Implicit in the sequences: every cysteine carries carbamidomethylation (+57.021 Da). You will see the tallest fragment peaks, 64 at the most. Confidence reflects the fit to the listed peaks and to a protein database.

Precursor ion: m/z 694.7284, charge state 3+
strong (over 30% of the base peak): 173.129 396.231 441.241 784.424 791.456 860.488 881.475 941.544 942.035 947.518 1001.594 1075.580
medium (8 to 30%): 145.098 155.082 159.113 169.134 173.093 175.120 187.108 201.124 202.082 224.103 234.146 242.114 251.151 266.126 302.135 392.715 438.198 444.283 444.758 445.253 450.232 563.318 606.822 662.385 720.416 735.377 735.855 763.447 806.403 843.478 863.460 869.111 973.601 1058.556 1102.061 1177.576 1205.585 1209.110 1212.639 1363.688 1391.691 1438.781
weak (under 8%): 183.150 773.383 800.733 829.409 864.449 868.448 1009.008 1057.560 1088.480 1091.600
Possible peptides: {"SLPVVRPGNAPLPPNEPLSK": 0.90}
PTMs: none | Cleavages seen: 6 of 19 | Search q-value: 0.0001 | Protein match: Enolase-phosphatase E1 (FUG_LOCUS477656, A0A4V6YWQ3) | Location: 241-260 | Measured neutral mass: 2081.163 Da
Fragment matches: 234.146 [y2], 444.283 [y4], 784.424 [y7], 392.715 [y7^2], 881.475 [y8], 441.241 [y8^2], 843.478 [y16^2], 201.124 [b2], 863.460 [y8-H2O], 864.449 [y8-NH3], 173.129 [a2], 438.198 [int(PPNE)]

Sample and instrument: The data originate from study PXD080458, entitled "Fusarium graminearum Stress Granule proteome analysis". Source species: Fusarium graminearum. Sample details: extract: stress granule-enriched fraction. The proteins underwent trypsin digestion. Acquired on Q Exactive.